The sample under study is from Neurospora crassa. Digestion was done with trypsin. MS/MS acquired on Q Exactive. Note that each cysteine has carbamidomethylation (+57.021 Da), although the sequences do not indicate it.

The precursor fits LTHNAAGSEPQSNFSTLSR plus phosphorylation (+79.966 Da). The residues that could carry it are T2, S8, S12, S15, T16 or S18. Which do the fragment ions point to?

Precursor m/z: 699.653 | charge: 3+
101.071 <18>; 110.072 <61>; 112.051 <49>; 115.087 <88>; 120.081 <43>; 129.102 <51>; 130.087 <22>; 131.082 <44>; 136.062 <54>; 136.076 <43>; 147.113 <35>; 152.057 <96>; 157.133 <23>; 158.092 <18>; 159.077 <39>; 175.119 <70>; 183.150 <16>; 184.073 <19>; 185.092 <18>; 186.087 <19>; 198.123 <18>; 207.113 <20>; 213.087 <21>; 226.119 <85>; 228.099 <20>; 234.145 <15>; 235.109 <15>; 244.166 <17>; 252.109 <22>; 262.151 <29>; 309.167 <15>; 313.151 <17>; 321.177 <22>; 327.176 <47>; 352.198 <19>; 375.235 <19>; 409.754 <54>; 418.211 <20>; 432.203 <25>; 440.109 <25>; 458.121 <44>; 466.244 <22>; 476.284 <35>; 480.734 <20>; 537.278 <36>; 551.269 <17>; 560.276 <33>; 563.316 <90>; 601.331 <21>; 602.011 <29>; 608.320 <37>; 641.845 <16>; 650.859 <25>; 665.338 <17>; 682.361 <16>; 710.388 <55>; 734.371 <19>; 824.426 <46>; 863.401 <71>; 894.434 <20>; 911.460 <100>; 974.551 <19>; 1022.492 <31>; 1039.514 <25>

The fragment evidence, y8 at 911.460 and y9 at 1039.514, agrees with S8 but not with S12. The ions b4 at 466.244, b5 at 537.278 and b6 at 608.320 fit S8 and not T2. S8, not S15, is consistent with y5 at 563.316, y6 at 710.388 and y8 at 911.460. The residue carrying it is S8: LTHNAAGS[+79.9663]EPQSNFSTLSR.

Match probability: 0.99
Labelled peaks: Imm-Q 101.071; Imm-H 110.072; Imm-F 120.081; y1-NH3 158.092; y1 175.119; int NA 186.087; int PQ-CO 198.123; int FS-CO 207.113; int PQ 226.119; int FS 235.109; int HN 252.109; y2 262.151; int PQS 313.151; b3 352.198; y3 375.235; b9-H3PO4++ 432.203; b4 466.244; y4 476.284; b10-H3PO4++ 480.734; b5 537.278; y10-NH3++ 560.276; y5 563.316; b6 608.320; b7 665.338; y6 710.388; y7 824.426; b9-H3PO4 863.401; y8-NH3 894.434; y8 911.460; y9-NH3 1022.492; y9 1039.514